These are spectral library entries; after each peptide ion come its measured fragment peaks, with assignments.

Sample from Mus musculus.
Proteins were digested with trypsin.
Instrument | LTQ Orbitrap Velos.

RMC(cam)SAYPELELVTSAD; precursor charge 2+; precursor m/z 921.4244
(102.055 8.1%) [Imm-E]
(110.071 8.1%)
(126.055 12.1%)
(131.082 13.5%) [int(SA-CO)]
(134.045 7.0%) [y1]
(136.076 12.5%) [Imm-Y]
(138.055 11.1%)
(144.066 7.4%)
(159.076 19.7%) [int(SA)]
(161.092 5.9%) [int(TS-CO)]
(171.076 16.8%) [int(TS-H2O)]
(183.113 5.7%) [int(VT-H2O)]
(185.165 6.2%) [int(LV-CO)]
(186.077 6.6%)
(189.087 8.0%) [int(TS)]
(197.129 2.9%)
(199.108 7.3%) [int(PE-CO)]
(201.124 9.2%) [int(VT)]
(204.087 5.8%)
(205.082 20.3%) [y2]
(213.160 5.3%) [int(LV)]
(215.140 7.1%) [int(EL-CO)]
(227.103 39.1%) [int(PE)]
(242.114 13.5%)
(243.134 21.2%) [int(EL)]
(252.134 4.3%)
(270.144 5.2%)
(292.113 6.6%) [y3]
(296.198 4.1%) [int(LVT-H2O)]
(312.190 2.8%)
(314.208 4.4%) [int(LVT)]
(340.187 19.6%) [int(PEL)]
(341.186 2.9%)
(356.219 3.1%) [int(LEL)]
(393.162 5.0%) [y4]
(433.686 6.0%)
(441.237 5.8%)
(469.229 31.2%) [int(PELE)]
(498.207 10.2%) [b8^2]
(535.211 3.5%) [b4]
(540.755 2.9%)
(554.319 2.9%)
(554.749 10.5%) [b9^2]
(578.253 6.2%) [a5]
(582.313 6.5%) [int(PELEL)]
(605.270 4.1%)
(606.249 20.2%) [b5]
(619.272 3.9%) [b10^2]
(724.289 4.5%)
(741.317 32.0%) [a6]
(752.286 3.5%) [b6-NH3]
(769.312 100.0%) [b6]
(967.415 10.5%) [a8]
(995.408 92.9%) [b8]
(1080.497 6.4%) [a9]
(1108.490 19.9%) [b9]
(1209.539 26.6%) [a10]
(1219.550 2.9%)
(1220.504 5.3%) [b10-NH3]
(1237.533 89.8%) [b10]
(1322.623 15.7%) [a11]
(1350.618 19.2%) [b11]
(1421.689 18.7%)
(1449.662 2.8%)
P(correct): 99%

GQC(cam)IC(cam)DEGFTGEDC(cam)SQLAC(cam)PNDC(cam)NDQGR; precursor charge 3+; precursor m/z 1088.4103
(115.087 4.5%)
(120.081 3.9%) [Imm-F]
(126.055 4.0%)
(129.066 4.2%)
(133.043 37.3%) [Imm-C(cam)]
(158.091 3.8%) [a2]
(159.076 4.6%) [int(TG)]
(167.082 4.3%)
(169.061 5.2%) [b2-NH3]
(175.119 13.0%) [y1]
(186.087 16.8%) [b2]
(187.071 5.1%) [int(EG)]
(212.104 7.3%) [int(PN)]
(216.098 10.4%) [int(SQ)]
(232.140 15.0%) [y2]
(246.126 10.8%) [int(C(cam)I-CO)]
(248.069 4.3%) [int(C(cam)S)]
(255.109 20.4%)
(274.121 7.3%) [int(C(cam)I)]
(276.065 16.8%) [int(C(cam)D)]
(302.097 5.7%) [int(DEG)]
(319.124 4.3%)
(327.129 7.0%) [int(PND)]
(329.092 4.2%) [b3-NH3]
(343.171 6.8%) [y3-NH3]
(346.118 35.1%) [b3]
(360.199 57.3%) [y3]
(368.193 11.9%)
(376.129 4.0%) [int(C(cam)SQ)]
(403.145 5.5%) [int(TGED)]
(405.106 5.5%) [int(C(cam)DE)]
(434.155 5.9%) [int(C(cam)IC(cam))]
(459.204 4.2%) [b4]
(462.128 6.7%) [int(C(cam)DEG)]
(475.224 8.1%) [y4]
(487.160 5.5%) [int(C(cam)PND)]
(529.705 3.9%) [y9-NH3^2]
(538.215 22.0%) [y9^2]
(549.179 4.5%) [int(C(cam)IC(cam)D)]
(589.269 9.0%) [y5]
(618.229 5.6%) [y10^2]
(716.225 6.1%) [int(PNDC(cam)ND)]
(749.299 32.4%) [y6]
(864.327 17.9%) [y7]
(961.334 5.9%) [y8-NH3]
(978.370 14.9%) [y8]
(1058.381 7.9%)
(1075.422 100.0%) [y9]
(1218.429 8.0%) [y10-NH3]
(1235.448 38.0%) [y10]
(1237.438 4.5%)
(1306.487 28.3%) [y11]
(1419.573 9.0%) [y12]
(1420.550 5.9%)
P(correct): 99%